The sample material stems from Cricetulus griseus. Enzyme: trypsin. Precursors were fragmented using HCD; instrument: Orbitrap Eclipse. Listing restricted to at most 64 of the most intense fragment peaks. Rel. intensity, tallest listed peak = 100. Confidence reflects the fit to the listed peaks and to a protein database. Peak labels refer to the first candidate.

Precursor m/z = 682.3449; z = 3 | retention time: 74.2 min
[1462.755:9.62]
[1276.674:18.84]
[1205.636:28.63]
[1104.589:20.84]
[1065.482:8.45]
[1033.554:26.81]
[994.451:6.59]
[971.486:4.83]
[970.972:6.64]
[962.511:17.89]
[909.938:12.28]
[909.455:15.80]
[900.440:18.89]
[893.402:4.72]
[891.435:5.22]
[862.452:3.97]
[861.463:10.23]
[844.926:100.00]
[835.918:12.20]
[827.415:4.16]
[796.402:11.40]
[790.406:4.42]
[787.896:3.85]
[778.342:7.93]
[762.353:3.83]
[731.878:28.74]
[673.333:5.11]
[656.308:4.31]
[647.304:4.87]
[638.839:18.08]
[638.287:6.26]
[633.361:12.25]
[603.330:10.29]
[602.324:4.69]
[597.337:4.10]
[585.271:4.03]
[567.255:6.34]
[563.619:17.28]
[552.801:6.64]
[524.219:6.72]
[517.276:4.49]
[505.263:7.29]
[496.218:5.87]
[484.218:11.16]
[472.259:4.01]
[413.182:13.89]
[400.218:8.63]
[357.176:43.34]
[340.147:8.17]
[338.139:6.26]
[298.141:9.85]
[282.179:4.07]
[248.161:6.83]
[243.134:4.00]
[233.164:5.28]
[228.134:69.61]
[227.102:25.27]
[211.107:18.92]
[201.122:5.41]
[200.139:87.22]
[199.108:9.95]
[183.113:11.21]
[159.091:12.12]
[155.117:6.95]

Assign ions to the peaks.
844.926 y15^2; 200.139 a2; 228.134 b2; 357.176 b3; 731.878 y13^2; 1205.636 y11; 1033.554 y9; 227.102 int. EP; 1104.589 y10; 211.107 b2-NH3; 900.440 y16-H2O^2; 1276.674 y12; 638.839 y12^2; 962.511 y8; 563.619 y15^3; 909.455 y16^2; 413.182 int. PEW; 633.361 y5; 835.918 y15-H2O^2; 159.091 W immonium; 796.402 y14^2; 484.218 int. PEWA; 603.330 y11^2; 861.463 y7; 199.108 int. EP-CO; 1462.755 y13; 1065.482 b10-H2O; 340.147 b3-NH3; 505.263 y4; 248.161 y2; 552.801 y10^2; 994.451 b9-H2O; 517.276 y9^2; 656.308 int. PEWATA; 243.134 int. LE; 787.896 y14-NH3^2

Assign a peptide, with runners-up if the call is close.
1) NLEPEWATAATEVKEQTK - almost certain, 99%